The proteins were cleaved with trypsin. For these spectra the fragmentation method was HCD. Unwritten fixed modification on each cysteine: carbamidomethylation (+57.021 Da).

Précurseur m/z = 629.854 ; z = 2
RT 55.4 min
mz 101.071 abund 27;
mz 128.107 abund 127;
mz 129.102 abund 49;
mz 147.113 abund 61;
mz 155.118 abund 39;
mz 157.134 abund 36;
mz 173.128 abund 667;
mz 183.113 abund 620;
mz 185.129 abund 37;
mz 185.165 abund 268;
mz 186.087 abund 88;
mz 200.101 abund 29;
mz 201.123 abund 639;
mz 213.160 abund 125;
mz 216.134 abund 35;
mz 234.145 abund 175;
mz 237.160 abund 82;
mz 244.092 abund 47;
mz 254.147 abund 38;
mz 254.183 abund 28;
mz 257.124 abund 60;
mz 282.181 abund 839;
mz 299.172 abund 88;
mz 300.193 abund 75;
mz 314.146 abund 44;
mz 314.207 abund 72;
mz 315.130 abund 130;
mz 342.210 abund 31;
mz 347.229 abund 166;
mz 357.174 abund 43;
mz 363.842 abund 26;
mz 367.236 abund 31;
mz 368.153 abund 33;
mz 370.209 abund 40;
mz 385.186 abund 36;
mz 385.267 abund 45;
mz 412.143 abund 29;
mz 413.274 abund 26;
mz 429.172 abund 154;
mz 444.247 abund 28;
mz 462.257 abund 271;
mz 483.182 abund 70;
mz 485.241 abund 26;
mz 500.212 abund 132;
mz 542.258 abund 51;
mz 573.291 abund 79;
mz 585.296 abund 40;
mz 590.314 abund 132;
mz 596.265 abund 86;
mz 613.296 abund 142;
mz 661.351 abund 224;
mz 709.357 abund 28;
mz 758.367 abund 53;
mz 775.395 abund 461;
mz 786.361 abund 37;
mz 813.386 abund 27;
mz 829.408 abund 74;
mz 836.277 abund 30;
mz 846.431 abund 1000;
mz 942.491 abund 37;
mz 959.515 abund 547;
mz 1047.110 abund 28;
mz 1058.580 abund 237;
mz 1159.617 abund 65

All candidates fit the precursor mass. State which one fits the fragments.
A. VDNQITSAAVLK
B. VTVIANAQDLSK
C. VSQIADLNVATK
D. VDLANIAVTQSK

Candidate B: VTVIANAQDLSK.

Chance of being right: 0.99
Peak annotations: 846.431 [y8]; 282.181 [b3-H2O]; 173.128 [a2]; 201.123 [b2]; 183.113 [b2-H2O]; 959.515 [y9]; 775.395 [y7]; 462.257 [y4]; 185.165 [VI-CO internal]; 1058.580 [y10]; 661.351 [y6]; 234.145 [y2]; 347.229 [y3]; 429.172 [NAQD internal]; 590.314 [y5]; 315.130 [AQD internal]; 213.160 [VI internal]; 186.087 [AN internal]; 299.172 [IAN internal]; 573.291 [y5-NH3]; 300.193 [b3]; 829.408 [y8-NH3]; 314.207 [TVI internal]; 147.113 [y1]; 257.124 [ANA internal]; 758.367 [y7-NH3]; 129.102 [y1-H2O]; 244.092 [QD internal]; 314.146 [NAQ internal]; 357.174 [QDL internal]; 370.209 [IANA internal]; 185.129 [IA internal]; 942.491 [y9-NH3]; 385.186 [ANAQ internal]; 157.134 [IA-CO internal]; 216.134 [y2-H2O]; 200.101 [AQ internal]; 444.247 [y4-H2O]; 101.071 [immonium Q]; 413.274 [b4]